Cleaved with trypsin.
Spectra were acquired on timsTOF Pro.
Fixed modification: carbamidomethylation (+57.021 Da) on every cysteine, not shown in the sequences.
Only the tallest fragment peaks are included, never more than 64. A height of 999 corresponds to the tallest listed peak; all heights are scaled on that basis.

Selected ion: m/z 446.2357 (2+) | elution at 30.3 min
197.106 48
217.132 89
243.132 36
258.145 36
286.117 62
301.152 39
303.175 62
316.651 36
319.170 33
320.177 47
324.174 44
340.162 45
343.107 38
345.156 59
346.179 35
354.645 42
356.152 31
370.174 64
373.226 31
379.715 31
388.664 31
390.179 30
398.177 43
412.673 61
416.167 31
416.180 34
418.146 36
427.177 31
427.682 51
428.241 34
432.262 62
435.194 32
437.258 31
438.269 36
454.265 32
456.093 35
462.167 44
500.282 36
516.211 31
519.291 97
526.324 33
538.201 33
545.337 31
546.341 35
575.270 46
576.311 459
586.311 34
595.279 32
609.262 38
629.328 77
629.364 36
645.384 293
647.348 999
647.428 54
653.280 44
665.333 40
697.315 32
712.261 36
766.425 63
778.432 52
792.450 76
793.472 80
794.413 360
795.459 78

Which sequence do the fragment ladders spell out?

A neutral mass of 890.457 Da follows from the precursor at m/z 446.2357 with charge 2+.

In the y series, reading runs from the C-terminus and begins at water plus a proton (19.018):
y? 319.170: +300.152 = residues not identified by this step
y? 432.262: +113.092 = L/I
y? 519.291: +87.029 = S
y? 576.311: +57.020 = G
y? 647.348: +71.037 = A
y? 794.413: +147.065 = F
Interval from the last y ion to the full peptide (MH+): 97.05 = P

From these steps alone: PFAGSL(300.152 Da). Leu and Ile weigh the same, so both are written L.

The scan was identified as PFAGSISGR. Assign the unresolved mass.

300.152 = SGR (calculated 300.155)
Calculated mass 890.461 Da; observed 890.457 Da.

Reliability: 0.99
Peak assignments: 217.132 (a2+); 258.145 (int GSI); 319.170 (y3+); 324.174 (y7++); 432.262 (y4+); 519.291 (y5+); 576.311 (y6+); 629.328 (y7-H2O+); 647.348 (y7+); 794.413 (y8+)